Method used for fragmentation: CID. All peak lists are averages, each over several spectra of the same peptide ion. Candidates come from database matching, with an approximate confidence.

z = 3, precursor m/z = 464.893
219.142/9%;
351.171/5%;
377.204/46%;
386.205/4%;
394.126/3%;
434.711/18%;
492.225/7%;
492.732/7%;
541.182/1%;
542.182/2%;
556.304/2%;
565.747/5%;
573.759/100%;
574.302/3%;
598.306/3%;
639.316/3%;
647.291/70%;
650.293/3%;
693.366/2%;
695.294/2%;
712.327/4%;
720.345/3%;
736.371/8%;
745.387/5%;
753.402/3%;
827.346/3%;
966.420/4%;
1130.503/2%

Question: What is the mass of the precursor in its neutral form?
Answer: It is 1391.657 Da, since (m/z − 1.00728) × 3 gives that value.

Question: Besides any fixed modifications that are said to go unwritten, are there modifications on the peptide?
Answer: Modifications to report: none.

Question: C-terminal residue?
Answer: It is arginine (R).

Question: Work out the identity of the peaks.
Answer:
- y3 +PNR, 386.205
- y6 +PNR, 753.402
- y6^2+, 377.204
- y7^2+ +D, 434.711
- y8^2+ +D, 492.225
- y9^2+ +Y, 573.759
- y10^2+ +F, 647.291
- y5-17, 639.316
- y6-17, 736.371
- y8-17, 966.420
- a2, 219.142
- int FYDD, 541.182
- y8^2+ iso1, 492.732

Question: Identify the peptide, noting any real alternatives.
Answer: {"VFYDDPNRPNR": "secure"}

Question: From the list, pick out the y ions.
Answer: y3, y6, y7, y8, y9 and y10.